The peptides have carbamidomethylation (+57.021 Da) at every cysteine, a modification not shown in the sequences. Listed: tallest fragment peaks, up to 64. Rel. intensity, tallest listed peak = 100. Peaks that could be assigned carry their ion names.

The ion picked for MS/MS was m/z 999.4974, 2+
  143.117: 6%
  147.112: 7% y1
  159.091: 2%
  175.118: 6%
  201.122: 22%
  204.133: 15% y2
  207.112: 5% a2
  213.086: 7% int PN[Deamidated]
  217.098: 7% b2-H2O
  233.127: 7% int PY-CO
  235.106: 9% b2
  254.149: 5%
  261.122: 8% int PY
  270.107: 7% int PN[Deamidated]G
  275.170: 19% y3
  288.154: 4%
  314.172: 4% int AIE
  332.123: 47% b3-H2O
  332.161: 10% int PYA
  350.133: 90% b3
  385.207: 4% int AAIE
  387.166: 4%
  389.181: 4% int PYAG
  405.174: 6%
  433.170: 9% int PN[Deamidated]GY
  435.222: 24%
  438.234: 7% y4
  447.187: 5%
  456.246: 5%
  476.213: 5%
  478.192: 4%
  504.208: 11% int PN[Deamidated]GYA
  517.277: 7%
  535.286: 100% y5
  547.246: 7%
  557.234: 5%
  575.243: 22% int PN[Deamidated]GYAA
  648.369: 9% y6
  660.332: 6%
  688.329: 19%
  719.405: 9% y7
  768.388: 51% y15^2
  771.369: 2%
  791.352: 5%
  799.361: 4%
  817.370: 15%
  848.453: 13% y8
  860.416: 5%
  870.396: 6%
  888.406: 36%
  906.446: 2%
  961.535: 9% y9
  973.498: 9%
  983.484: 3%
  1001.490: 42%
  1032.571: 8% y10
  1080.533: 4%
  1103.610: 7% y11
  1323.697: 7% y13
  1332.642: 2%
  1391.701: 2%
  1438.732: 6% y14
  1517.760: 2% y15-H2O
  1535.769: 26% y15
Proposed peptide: FSDIPN[Deamidated]GYAAIEAIPYAGK
Confidence: 99%
Formula: C93H136N20O29 | Calculated mass: 1996.9782 Da | Mass error: +1.0 ppm | Bonds covered: 16 of 18 | Observed mass: 1996.980 Da | Residues whose order the peaks leave open: F1-S2, G7-Y8

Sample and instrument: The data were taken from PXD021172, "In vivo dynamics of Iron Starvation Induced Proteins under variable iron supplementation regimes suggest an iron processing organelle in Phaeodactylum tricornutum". Organism(s): Phaeodactylum tricornutum. Conditions of this sample: material: cells. Protease for the digest: trypsin. Measurements were performed with Q Exactive Plus as the instrument.